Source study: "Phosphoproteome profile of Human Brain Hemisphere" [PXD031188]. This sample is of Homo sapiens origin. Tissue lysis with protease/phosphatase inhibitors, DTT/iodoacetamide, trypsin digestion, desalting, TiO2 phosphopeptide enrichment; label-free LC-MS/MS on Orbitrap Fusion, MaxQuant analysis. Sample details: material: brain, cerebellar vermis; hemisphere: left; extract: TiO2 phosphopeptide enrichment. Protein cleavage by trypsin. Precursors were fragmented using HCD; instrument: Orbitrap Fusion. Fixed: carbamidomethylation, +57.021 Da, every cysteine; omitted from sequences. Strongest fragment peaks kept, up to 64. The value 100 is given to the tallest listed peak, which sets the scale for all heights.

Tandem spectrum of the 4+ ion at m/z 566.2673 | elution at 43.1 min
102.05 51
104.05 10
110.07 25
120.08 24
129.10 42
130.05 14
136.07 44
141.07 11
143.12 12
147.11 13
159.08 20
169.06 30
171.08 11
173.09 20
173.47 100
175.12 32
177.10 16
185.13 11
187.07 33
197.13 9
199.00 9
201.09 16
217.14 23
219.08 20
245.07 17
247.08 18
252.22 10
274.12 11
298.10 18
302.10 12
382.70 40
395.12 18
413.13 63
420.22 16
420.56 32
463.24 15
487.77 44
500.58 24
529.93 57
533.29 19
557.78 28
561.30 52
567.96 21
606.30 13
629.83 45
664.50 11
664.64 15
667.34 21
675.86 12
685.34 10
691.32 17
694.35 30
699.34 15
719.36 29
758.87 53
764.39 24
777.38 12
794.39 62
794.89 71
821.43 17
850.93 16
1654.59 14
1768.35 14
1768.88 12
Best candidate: EGEDMIAEEHFGSEKIRER 99%
Mods: none | Molecular formula: C94H148N28O35S | Precursor error: +0.8 ppm | Bond coverage: 9 of 18 | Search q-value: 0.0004 | From protein: Spectrin beta chain, non-erythrocytic 1 (SPTBN1, Q01082) | Position in protein: 700-718 | Taxon: Homo sapiens | Neutral mass: 2261.040 Da | Order not shown by the fragments: E1-G2, E3-M5, G12-E18
Peaks accounted for: 102.05 is a_1, 104.05 is immonium M, 110.07 is immonium H, 120.08 is immonium F, 159.08 is a_2, 169.06 is b_2-H2O, 173.09 is int(AE-CO), 175.12 is y_1, 185.13 is int(IA), 187.07 is b_2, 201.09 is int(AE), 245.07 is int(ED), 298.10 is b_3-H2O, 302.10 is int(GED), 413.13 is b_4-H2O, 420.22 is y_10+++, 463.24 is y_11+++, 487.77 is y_8++, 529.93 is y_13+++, 561.30 is y_9++, 629.83 is y_10++, 685.34 is y_11-H2O++, 694.35 is y_11++, 758.87 is y_12++, 794.39 is y_13++, 794.89 is y_13++ 13C, 850.93 is y_14++